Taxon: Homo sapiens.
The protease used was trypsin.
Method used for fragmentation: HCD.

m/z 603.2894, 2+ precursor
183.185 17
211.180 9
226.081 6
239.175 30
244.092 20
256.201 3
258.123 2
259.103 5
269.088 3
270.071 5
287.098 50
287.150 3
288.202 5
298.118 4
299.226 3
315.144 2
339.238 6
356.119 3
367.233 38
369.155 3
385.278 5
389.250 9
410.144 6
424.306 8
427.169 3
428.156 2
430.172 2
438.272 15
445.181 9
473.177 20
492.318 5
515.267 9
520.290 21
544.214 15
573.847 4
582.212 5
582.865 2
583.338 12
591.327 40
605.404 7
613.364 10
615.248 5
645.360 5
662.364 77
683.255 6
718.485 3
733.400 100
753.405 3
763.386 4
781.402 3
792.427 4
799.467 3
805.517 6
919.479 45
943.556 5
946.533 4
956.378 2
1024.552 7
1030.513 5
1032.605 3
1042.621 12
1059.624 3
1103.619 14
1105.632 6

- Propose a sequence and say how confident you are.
  [+43.0058]-DQWAAAMTLR (prob. 0.99)

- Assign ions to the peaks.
  y2+ +LR: 288.202
y3+ +T: 389.250
y4+ +M: 520.290
y5+ +A: 591.327
y6+ +A: 662.364
y7+ +A: 733.400
y8+ +W: 919.479
b2+ +[+43.0058]-DQ: 287.098
b3+ +W: 473.177
b4+ +A: 544.214
b5+ +A: 615.248
y9-NH3+: 1030.513
y9-H2O++: 515.267
b2-H2O+: 269.088
b2-NH3+: 270.071
a2+: 259.103
a3+: 445.181
int(WA): 258.123
int(QW-CO): 287.150
int(QW): 315.144

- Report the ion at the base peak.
  You are looking at y7+ at m/z 733.400, which corresponds to the last 7 residues (AAAMTLR), charge 1+.

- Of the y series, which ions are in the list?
  y2, y3, y4, y5, y6, y7 and y8.

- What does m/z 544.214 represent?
  What appears at m/z 544.214 is b4+, namely the first 4 residues (DQWA), charge 1+.

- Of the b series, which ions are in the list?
  b2, b3, b4 and b5.